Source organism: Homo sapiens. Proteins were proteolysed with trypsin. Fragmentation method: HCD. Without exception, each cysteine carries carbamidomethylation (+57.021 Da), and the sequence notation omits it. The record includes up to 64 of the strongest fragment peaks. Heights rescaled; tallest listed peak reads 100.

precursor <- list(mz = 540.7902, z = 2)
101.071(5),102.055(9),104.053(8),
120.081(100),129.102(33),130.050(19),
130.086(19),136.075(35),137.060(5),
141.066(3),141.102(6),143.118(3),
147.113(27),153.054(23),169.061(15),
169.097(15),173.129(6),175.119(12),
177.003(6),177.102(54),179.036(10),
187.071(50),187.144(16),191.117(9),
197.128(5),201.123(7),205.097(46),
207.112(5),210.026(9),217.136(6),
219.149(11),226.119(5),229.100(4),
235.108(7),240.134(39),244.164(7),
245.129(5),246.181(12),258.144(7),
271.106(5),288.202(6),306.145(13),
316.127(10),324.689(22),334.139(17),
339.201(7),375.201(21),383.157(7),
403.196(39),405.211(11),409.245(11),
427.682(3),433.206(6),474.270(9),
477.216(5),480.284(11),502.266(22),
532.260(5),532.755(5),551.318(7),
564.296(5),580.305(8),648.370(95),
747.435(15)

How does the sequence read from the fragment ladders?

The precursor at m/z 540.7902, charge 2+, has a neutral mass of 1079.566 Da.

y series (read from the C-terminus; start 19.018, water plus a proton):
y1 147.113: +128.095 = K
y2 246.181: +99.068 = V
y3 409.245: +163.064 = Y
y4 480.284: +71.039 = A
y5 551.318: +71.034 = A
y6 648.370: +97.052 = P
y7 747.435: +99.065 = V
Subtract the last y ion from the whole peptide (MH+): 333.14 = possibly F + W (order not shown)

b ions in order from the N-terminus, measured from a proton (1.007):
b? 187.071: +186.064 = possibly W, or A + D, or E + G (order not shown)
b? 334.139: +147.068 = F
b? 433.206: +99.067 = V

Sequence with mass gaps: [186.064 Da]FVPAAYVK.

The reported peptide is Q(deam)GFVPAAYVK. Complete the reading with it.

Gap 186.064 -> Q(deam)G (186.064)
The whole peptide comes to 1079.565 Da, against 1079.566 measured.

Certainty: firm
Peak labels: a1+ (102.055), immonium F (120.081), y1-H2O+ (129.102), y1-NH3+ (130.086), immonium Y (136.075), int. PA-CO (141.102), y1+ (147.113), b2-H2O+ (169.061), int. PA (169.097), int. GF-CO (177.102), b2+ (187.071), int. VP (197.128), int. GF (205.097), int. AY-CO (207.112), int. AY (235.108), int. PAA (240.134), y2+ (246.181), a3+ (306.145), b3-H2O+ (316.127), y6++ (324.689), b3+ (334.139), int. VPAA (339.201), int. PAAY (403.196), a4+ (405.211), y3+ (409.245), b4+ (433.206), y4+ (480.284), int. PAAYV (502.266), y5+ (551.318), y6+ (648.370), y7+ (747.435)